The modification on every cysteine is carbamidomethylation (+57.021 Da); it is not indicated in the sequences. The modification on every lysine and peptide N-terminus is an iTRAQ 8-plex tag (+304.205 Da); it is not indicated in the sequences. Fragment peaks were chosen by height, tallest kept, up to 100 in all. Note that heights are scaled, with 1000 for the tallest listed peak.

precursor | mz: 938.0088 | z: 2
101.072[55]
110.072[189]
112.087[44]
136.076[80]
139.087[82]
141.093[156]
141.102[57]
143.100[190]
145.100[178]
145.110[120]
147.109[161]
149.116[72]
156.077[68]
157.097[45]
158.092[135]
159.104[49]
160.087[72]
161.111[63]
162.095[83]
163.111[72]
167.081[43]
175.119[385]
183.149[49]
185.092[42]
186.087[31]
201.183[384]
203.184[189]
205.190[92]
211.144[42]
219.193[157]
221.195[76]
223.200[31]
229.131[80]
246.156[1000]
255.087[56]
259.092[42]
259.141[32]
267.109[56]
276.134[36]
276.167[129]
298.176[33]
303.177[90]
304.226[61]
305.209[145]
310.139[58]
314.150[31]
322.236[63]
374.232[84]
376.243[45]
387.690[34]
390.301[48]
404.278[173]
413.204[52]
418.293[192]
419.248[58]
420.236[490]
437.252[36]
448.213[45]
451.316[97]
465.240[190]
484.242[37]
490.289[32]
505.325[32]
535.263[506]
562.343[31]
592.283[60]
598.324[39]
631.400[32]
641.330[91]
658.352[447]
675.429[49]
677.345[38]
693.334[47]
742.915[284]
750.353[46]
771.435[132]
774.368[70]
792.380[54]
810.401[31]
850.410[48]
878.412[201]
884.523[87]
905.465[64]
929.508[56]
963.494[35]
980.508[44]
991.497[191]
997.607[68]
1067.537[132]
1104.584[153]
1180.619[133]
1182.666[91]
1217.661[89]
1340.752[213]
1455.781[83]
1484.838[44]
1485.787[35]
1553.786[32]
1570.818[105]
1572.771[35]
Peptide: DDGTGQLLLPLSDAR
Chance of being right: 99%
PTMs: only the fixed ones
Formula: C73[13C]7H135N22[15N]O28
Calculated monoisotopic mass: 1874.0052 Da
Mass error: -1.2 ppm
Cleavages seen: 12 of 14
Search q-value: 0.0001
Protein: Plectin (PLEC, Q15149)
Position in protein: 4004-4018
Observed mass: 1874.003 Da
Residues the ladder does not order: P10-L11, S12-D13
Assignments: {"101.072": "imm Q", "112.087": "imm R-NH3", "158.092": "y1-NH3", "175.119": "y1", "183.149": "int. LP-CO", "186.087": "int. GQ", "211.144": "int. LP", "229.131": "y2-NH3", "246.156": "y2", "298.176": "int. PLS", "413.204": "int. PLSD", "420.236": "b1", "448.213": "y4", "484.242": "int. PLSDA", "535.263": "b2", "592.283": "b3", "641.330": "y6-NH3", "658.352": "y6", "693.334": "b4", "750.353": "b5", "771.435": "y7", "878.412": "b6", "884.523": "y8", "929.508": "precursor-NH3++", "991.497": "b7", "997.607": "y9", "1104.584": "b8", "1182.666": "y11", "1217.661": "b9", "1340.752": "y13", "1455.781": "y14"}

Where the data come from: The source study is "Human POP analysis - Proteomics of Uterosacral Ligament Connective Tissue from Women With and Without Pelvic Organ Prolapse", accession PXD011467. This sample is of Homo sapiens origin. Tissue ground in liquid nitrogen, extracted in SDS/DTT/Tris buffer at 95 °C with sonication, tryptic digestion, iTRAQ labelling, LC-MS/MS on a Q Exactive. Sample conditions: material: uterosacral ligament connective tissue. Proteins were digested with trypsin. Instrument for these spectra: Q Exactive.